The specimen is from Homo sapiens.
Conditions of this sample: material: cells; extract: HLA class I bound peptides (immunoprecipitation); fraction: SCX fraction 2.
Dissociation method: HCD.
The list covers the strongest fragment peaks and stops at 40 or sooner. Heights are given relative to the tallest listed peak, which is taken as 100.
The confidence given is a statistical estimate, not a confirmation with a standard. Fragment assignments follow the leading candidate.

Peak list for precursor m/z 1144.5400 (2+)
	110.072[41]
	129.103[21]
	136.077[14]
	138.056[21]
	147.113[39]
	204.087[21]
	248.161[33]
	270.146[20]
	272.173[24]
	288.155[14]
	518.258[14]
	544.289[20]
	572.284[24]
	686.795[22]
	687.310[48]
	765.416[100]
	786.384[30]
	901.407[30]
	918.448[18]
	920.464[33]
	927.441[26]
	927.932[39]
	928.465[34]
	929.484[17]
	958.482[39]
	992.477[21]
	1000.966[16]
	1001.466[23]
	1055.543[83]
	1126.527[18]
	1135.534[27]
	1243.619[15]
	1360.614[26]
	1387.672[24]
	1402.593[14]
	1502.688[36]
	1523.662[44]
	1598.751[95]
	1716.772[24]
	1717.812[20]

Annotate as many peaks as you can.
765.416  y7
687.310  b6
1523.662  b14
110.072  imm H
147.113  y1
1502.688  y14
928.465  y8
248.161  y2
901.407  b8
786.384  b7
1135.534  p-H2O²⁺
1360.614  b13
927.441  y17²⁺
1387.672  y13
572.284  b5
1716.772  y16
1001.466  y18²⁺ 13C
129.103  y1-H2O
270.146  b3-H2O
544.289  a5
1126.527  b11-H2O
1000.966  y18²⁺
1243.619  y11
288.155  b3
136.077  imm Y
518.258  PGSYL internal

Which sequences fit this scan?
TSVFHDVDGSVSEYPGSYLTK
Confidence in the match: almost certain, 99%

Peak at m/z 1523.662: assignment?
The ion b14 gives the peak at m/z 1523.662; it corresponds to the first 14 residues (TSVFHDVDGSVSEY), charge 1+.

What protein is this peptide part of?
Cell migration-inducing and hyaluronan-binding protein (CEMIP, Q8WUJ3), residues 955 to 975.

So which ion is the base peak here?
The ion at m/z 765.416 is y7, corresponding to the last 7 residues (PGSYLTK), charge 1+.

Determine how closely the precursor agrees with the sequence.
The calculated value is m/z 1144.5395, and the resulting error is +0.4 ppm.